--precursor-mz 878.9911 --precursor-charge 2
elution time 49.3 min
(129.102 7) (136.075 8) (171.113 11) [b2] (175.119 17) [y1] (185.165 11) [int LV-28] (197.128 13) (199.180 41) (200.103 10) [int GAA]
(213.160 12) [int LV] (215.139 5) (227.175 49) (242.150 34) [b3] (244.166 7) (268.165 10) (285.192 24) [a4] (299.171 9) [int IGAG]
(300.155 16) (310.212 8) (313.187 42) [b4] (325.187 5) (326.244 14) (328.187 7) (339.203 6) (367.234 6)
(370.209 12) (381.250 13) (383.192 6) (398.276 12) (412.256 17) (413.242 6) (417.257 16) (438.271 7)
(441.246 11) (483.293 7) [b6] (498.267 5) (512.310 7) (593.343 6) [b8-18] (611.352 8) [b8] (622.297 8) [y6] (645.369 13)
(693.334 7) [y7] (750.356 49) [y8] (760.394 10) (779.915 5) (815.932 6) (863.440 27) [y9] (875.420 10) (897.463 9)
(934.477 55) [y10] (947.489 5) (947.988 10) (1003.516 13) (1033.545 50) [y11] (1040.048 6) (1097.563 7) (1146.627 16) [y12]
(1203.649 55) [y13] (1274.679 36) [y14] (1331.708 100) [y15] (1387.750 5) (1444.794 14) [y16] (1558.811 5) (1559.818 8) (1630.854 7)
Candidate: LGAAIGAGLVAIGAGM[Dioxidation]GIGR
Match probability: 85%
Close rivals: -
Modifications: dioxidation on M16
Error: +0.6 ppm
Backbone bonds with an ion: 14 of 19
Organism: Prevotella intermedia
Neutral mass: 1755.968 Da

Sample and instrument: organism=Prevotella intermedia ATCC 25611 = DSM 20706. Experimental condition: strain: ATCC 25611; medium: brain-heart infusion and tryptic soy broth with hemin, vitamin K and cysteine; time: 24 h growth. Cleaved with trypsin. Mass spectrometer: Orbitrap Fusion Lumos.